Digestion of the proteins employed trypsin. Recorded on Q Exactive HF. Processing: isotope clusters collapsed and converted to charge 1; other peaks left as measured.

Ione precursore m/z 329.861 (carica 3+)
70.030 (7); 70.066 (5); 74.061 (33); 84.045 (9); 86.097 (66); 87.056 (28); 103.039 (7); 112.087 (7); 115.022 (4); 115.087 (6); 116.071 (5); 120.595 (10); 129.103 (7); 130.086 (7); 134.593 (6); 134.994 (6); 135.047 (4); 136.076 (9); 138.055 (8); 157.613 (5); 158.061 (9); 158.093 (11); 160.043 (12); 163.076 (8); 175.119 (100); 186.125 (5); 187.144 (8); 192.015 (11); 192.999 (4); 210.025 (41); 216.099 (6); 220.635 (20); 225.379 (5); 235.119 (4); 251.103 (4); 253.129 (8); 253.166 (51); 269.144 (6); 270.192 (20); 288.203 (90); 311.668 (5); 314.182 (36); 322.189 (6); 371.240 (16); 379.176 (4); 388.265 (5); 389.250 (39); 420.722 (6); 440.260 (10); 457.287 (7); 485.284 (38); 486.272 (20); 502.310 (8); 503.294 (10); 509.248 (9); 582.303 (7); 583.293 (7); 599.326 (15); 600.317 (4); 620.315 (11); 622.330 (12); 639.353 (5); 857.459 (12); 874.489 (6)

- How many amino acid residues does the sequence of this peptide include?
  The peptide has 8 residues.

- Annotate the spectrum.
    175.119 y1 +R
  288.203 y2 +I
  389.250 y3 +T
  503.294 y4 +N
  874.489 y7 +RTN
  270.192 b2 +LR
  371.240 b3 +T
  186.125 b3++
  485.284 b4 +N
  599.326 b5 +N
  158.093 y1-NH3
  486.272 y4-NH3
  857.459 y7-NH3
  253.166 b2-NH3
  582.303 b5-NH3
  457.287 a4
  216.099 int. TN
  74.061 imm T
  86.097 imm L/I
  87.056 imm N
  112.087 imm R-NH3

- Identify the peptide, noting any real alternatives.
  {"LRTNNTIR": "99%"}

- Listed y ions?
  y1, y2, y3, y4 and y7.

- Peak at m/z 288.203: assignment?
  The ion observed at m/z 288.203 is y2. It represents the last 2 residues (IR), charge 1+.

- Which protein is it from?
  Large ribosomal subunit protein eL39 (RPL39, P04650, Saccharomyces cerevisiae), residues 29 to 36.